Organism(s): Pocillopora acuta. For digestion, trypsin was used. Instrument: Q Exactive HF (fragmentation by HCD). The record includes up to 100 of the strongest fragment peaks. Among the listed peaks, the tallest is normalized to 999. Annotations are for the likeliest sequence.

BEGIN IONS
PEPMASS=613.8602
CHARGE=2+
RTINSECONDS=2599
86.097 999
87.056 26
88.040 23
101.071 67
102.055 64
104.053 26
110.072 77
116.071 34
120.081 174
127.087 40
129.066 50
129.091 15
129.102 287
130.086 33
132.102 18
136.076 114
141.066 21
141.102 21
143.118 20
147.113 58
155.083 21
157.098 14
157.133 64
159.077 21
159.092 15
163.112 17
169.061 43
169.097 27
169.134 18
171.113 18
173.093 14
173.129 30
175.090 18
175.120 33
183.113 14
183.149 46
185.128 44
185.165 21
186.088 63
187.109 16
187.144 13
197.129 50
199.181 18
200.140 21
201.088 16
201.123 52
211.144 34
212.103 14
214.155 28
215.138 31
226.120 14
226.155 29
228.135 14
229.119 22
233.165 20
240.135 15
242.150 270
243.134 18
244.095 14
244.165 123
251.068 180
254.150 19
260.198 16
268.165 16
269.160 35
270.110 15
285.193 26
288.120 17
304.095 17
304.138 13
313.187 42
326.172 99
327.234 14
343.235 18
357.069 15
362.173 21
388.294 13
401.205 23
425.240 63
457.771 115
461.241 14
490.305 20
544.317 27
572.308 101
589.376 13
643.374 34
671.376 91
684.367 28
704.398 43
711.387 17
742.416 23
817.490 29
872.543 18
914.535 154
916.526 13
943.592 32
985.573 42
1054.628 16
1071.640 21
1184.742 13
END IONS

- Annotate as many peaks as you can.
  147.113 -> y_1 +K, 244.165 -> y_2 +P, 343.235 -> y_3 +V, 490.305 -> y_4 +F, 589.376 -> y_5 +V, 704.398 -> y_6 +D, 817.490 -> y_7 +L, 914.535 -> y_8 +P, 457.771 -> y_8 2+, 985.573 -> y_9 +A, 129.066 -> b_2 +GA, 242.150 -> b_3 +I, 313.187 -> b_4 +A, 129.102 -> y_1-H2O, 130.086 -> y_1-NH3, 226.155 -> y_2-H2O, 101.071 -> a_2, 214.155 -> a_3, 285.193 -> a_4, 141.102 -> int(AP-CO), 157.133 -> int(AI-CO), 169.097 -> int(AP), 169.134 -> int(VP-CO), 183.149 -> int(PL-CO), 185.128 -> int(AI), 197.129 -> int(VP), 201.123 -> int(LD-CO), 211.144 -> int(PL), 229.119 -> int(LD), 326.172 -> int(PLD), 362.173 -> int(DVF), 425.240 -> int(PLDV), 461.241 -> int(DVFV), 572.308 -> int(PLDVF), 671.376 -> int(PLDVFV), 86.097 -> imm. L/I, 88.040 -> imm. D, 120.081 -> imm. F

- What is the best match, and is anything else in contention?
  GAIAPLDVFVPK
Probability: 99%

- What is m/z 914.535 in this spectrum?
  m/z 914.535 represents y_8, namely the last 8 residues (PLDVFVPK), charge 1+.

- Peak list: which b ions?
  b2, b3 and b4.

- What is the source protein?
  60S acidic ribosomal protein P0 (pdam_00007751, A0A3M6UZV5, Pocillopora damicornis), residues 114 to 125 (shared; other genes: 1).